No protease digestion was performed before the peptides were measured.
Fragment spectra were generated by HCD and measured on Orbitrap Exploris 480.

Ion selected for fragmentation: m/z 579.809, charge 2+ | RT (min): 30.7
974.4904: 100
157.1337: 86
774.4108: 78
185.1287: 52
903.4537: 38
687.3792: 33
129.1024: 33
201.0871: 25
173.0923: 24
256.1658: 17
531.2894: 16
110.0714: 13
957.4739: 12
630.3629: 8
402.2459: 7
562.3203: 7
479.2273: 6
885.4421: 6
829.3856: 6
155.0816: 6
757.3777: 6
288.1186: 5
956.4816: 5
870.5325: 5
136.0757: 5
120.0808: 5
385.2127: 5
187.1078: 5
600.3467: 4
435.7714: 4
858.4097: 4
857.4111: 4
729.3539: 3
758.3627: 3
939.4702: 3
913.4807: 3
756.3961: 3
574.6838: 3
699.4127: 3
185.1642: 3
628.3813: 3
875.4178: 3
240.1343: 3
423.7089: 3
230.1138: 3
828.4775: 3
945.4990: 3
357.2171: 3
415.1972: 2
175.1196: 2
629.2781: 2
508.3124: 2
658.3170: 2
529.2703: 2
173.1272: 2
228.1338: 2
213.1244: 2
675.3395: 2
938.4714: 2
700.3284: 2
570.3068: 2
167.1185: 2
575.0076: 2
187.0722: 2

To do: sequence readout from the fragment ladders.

Precursor record: m/z 579.809 | charge 2+ | neutral mass 1157.603 Da.

y series read C-terminus first; origin at water plus a proton (19.018):
y(n) 402.2459: +383.2281 = an open gap
y(n) 531.2894: +129.0435 = E
y(n) 630.3629: +99.0735 = V
y(n) 687.3792: +57.0163 = G
y(n) 774.4108: +87.0316 = S
y(n) 903.4537: +129.0429 = E
y(n) 974.4904: +71.0367 = A
Spacing between the final y ion and MH+: 184.12 = perhaps A + L/I (order unknown)

Beginning at a proton (1.007), read the b ions from the N-terminus:
b2 185.1287: +184.1214 = perhaps A + L/I (order unknown)
b3 256.1658: +71.0371 = A
b4 385.2127: +129.0469 = E
b(n) 757.3777: +372.1650 = a mass that would fit W + W
b(n) 913.4807: +156.1030 = R
Mass difference, last b ion to MH+ minus H2O: 227.12 = perhaps A + R, or L/I + N, or Q + V (order unknown)

From these steps alone: [184.1214 Da]AESGVER[227.12 Da].

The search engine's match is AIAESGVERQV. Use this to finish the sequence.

184.1214 Da is AI, whose residues add up to 184.121.
227.12 Da is QV, whose residues add up to 227.127.
Its calculated mass is 1157.604 Da, and the precursor gives 1157.603.

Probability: 99%
Peak assignments: y3 (402.25); y4 (531.29); y5 (630.36); y6 (687.38); y7 (774.41); y8 (903.45); y9 (974.49); b2 (185.13); b3 (256.17); b4 (385.21); b8 (757.38); b9 (913.48); y2-H2O (228.13); y7-H2O (756.40); y8-H2O (885.44); y9-H2O (956.48); b2-H2O (167.12); a2 (157.13); int. AE-CO (173.09); int. AE (201.09); int. AES (288.12)